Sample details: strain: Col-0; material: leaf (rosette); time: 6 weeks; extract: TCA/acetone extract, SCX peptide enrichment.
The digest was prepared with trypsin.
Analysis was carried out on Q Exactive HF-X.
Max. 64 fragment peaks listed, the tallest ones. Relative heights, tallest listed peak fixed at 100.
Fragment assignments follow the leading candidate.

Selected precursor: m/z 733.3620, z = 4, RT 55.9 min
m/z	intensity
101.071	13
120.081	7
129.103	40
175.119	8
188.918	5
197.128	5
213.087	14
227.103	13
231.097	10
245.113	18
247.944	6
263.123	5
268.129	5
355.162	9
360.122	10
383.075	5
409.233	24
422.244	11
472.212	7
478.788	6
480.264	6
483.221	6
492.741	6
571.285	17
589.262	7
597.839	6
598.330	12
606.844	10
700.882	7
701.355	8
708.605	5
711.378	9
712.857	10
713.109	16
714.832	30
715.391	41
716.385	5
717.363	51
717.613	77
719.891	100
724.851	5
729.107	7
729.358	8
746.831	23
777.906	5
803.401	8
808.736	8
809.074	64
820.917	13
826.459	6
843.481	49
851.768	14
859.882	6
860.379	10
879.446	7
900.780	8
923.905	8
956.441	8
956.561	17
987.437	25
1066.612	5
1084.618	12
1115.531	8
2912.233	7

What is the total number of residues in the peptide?
The peptide has 25 residues.

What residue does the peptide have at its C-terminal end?
Arginine (R)

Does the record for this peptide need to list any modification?
Yes: acetylation on the N-terminus and oxidation on M3.

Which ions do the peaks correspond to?
175.119  y(1)
715.391  y(6)
843.481  y(7)
422.244  y(7)++
956.561  y(8)
478.788  y(8)++
1084.618  y(9)
606.844  y(10)++
719.891  y(12)++
480.264  y(12)+++
820.917  y(14)++
809.074  y(21)+++
851.768  y(22)+++
900.780  y(23)+++
231.097  b(2)
589.262  b(10)++
746.831  b(13)++
859.882  b(15)++
923.905  b(16)++
826.459  y(7)-NH3
598.330  y(10)-NH3++
711.378  y(12)-NH3++
213.087  b(2)-H2O
360.122  b(3)-H2O
717.363  prec-CH4SO++++
729.107  prec-NH3++++
227.103  int(PE)
355.162  int(PEQ)
483.221  int(PEQQ)
101.071  imm Q
717.613  prec-CH4SO++++ iso1
729.358  prec-NH3++++ iso1
860.379  b(15)++ iso1

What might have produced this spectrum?
[Acetyl]-STM[Oxidation]KPSRSDEISDPEQQIKNANQIR (confidence 0.99)

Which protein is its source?
(thale cress) hypothetical protein (At4g37300, A0A7G2F438), residues 2 to 26 (other genes whose proteins hold it: 1).